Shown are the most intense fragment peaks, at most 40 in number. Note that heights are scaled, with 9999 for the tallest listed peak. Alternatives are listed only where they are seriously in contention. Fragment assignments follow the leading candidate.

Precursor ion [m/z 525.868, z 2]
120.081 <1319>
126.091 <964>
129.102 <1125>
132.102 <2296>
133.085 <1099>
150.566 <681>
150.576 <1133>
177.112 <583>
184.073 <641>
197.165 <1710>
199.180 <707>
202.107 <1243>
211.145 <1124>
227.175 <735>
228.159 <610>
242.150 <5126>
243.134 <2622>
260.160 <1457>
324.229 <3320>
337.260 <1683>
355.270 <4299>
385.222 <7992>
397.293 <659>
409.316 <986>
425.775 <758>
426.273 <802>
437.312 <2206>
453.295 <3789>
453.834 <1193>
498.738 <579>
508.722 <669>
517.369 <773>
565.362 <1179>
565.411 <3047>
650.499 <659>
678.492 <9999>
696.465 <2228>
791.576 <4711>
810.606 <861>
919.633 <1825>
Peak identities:
132.102	y1
199.180	int(LI-CO)
211.145	int(IP)
227.175	int(LI)
242.150	y2-H2O
243.134	y2-NH3
260.160	y2
324.229	int(LIP)
337.260	b3-H2O
355.270	b3
437.312	int(LIPL)
565.411	b5
650.499	a6
678.492	b6
696.465	y6
791.576	b7
919.633	b8
Peptide: KLIPLLLQL - 0.90
Mods: none; Molecular formula: C52H95N11O11; Theoretical neutral mass: 1049.7213 Da

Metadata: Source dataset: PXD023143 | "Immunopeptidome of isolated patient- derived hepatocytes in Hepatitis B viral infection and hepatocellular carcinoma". Source organism: Homo sapiens. No protease was added before measurement. The measurements used Orbitrap Fusion Lumos as the mass spectrometer and HCD for fragmentation.